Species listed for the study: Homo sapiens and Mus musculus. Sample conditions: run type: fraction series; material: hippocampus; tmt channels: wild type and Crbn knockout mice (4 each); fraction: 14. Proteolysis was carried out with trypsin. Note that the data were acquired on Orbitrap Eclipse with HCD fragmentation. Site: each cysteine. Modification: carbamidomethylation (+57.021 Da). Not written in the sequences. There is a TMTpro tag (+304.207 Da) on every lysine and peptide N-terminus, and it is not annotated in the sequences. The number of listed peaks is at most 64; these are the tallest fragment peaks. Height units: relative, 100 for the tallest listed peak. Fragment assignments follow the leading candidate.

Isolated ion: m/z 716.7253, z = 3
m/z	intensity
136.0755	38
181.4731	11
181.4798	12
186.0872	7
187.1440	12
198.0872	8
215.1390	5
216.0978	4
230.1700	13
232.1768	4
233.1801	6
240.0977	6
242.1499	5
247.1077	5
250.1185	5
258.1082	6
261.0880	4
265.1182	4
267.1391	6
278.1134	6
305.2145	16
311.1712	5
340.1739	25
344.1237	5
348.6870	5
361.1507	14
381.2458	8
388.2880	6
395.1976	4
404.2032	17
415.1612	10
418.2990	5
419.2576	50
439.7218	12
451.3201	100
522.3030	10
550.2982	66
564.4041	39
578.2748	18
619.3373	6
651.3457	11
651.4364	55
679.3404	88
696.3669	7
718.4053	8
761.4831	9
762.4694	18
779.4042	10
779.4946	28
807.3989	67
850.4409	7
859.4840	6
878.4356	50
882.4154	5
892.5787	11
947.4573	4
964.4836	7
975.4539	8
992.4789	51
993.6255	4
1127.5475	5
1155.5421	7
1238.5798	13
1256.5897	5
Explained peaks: {"y1 +K": 451.3201, "y2 +L": 564.4041, "y3 +S": 651.4364, "y4 +Q": 779.4946, "y5 +I": 892.5787, "y6 +T": 993.6255, "b1 +N": 419.2576, "b2 +M": 550.2982, "b3 +E": 679.3404, "b4 +Q": 807.3989, "b5 +A": 878.4356, "b6 +N": 992.4789, "b7 +Y": 1155.5421, "b8 +T": 1256.5897, "y4-H2O": 761.4831, "y4-NH3": 762.4694, "y4-H2O++": 381.2458, "b6-NH3": 975.4539, "b8-H2O": 1238.5798, "a2": 522.3030, "a3": 651.3457, "a4": 779.4042, "a5": 850.4409, "a6": 964.4836, "a7": 1127.5475, "int AN": 186.0872, "int TI-CO": 187.1440, "int QS-H2O": 198.0872, "int TI": 215.1390, "int QS": 216.0978, "int EQ-H2O": 240.0977, "int IQ": 242.1499, "int YT-H2O": 247.1077, "int NY-CO": 250.1185, "int EQ": 258.1082, "int ME": 261.0880, "int YT": 265.1182, "int NY": 278.1134, "Imm-Y": 136.0755, "cleaved tag": 305.2145}
Peptide: NMEQANYTIQSLK (confidence 99%)
Matched intensity: 80%; Bonds covered: 12 of 12; Observed mass: 2147.154 Da; Cleavage: one end was not made by the enzyme; Stretches of unproven order: none